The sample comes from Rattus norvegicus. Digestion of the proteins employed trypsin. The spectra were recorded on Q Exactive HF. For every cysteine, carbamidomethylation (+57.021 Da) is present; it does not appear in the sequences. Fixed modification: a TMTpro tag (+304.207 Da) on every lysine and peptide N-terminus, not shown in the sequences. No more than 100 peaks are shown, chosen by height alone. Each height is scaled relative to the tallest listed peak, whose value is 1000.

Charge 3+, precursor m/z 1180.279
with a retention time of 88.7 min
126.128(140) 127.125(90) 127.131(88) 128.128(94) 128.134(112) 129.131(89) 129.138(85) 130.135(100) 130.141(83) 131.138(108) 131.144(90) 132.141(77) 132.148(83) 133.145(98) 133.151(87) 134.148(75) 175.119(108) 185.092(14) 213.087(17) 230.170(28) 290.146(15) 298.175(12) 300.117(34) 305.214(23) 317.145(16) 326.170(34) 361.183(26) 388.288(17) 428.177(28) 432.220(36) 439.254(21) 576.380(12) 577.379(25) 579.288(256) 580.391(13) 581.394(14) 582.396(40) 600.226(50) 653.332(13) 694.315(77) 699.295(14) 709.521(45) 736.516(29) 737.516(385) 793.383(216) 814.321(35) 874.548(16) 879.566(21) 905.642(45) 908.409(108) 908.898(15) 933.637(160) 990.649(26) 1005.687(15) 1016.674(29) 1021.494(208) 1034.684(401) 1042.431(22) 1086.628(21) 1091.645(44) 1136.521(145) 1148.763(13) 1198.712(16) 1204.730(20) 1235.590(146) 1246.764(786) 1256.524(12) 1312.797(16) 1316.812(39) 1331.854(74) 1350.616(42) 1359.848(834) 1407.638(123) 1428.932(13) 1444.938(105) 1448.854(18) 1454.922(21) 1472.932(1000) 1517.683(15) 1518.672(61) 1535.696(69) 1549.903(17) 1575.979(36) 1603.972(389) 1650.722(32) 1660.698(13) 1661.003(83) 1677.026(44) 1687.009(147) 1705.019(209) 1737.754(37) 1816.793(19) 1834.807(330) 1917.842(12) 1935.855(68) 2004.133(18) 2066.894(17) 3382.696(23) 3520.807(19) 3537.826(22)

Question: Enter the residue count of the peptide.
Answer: Number of residues: 27.

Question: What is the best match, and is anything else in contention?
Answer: KPVTPDLLMTPSDQGDVDLDVDFAADR
Estimated probability: 99%

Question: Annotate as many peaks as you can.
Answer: 126.128 is reporter, 127.125 is reporter, 127.131 is reporter, 128.128 is reporter, 128.134 is reporter, 129.131 is reporter, 129.138 is reporter, 130.135 is reporter, 130.141 is reporter, 131.138 is reporter, 131.144 is reporter, 132.141 is reporter, 132.148 is reporter, 133.145 is reporter, 133.151 is reporter, 134.148 is reporter, 175.119 is y1, 185.092 is int PS, 213.087 is int PD, 290.146 is y2, 298.175 is int PVT, 300.117 is int PSD, 305.214 is whole tag, 326.170 is int PDL, 361.183 is y3, 428.177 is int PSDQ, 432.220 is y4, 439.254 is int PDLL, 579.288 is y5, 600.226 is int PSDQGD, 694.315 is y6, 709.521 is a1, 737.516 is b1, 793.383 is y7, 905.642 is a3, 908.409 is y8, 908.898 is y17-18^2, 933.637 is b3, 1016.674 is b4-18, 1021.494 is y9, 1034.684 is b4, 1136.521 is y10, 1235.590 is y11, 1246.764 is b6, 1331.854 is a7, 1350.616 is y12, 1359.848 is b7, 1407.638 is y13, 1444.938 is a8, 1454.922 is b8-18, 1472.932 is b8, 1517.683 is y14-18, 1518.672 is y14-17, 1535.696 is y14, 1575.979 is a9, 1603.972 is b9, 1650.722 is y15, 1677.026 is a10, 1687.009 is b10-18, 1705.019 is b10, 1737.754 is y16, 1816.793 is y17-18, 1834.807 is y17, 1917.842 is y18-18, 1935.855 is y18, 2004.133 is b13, 2066.894 is y19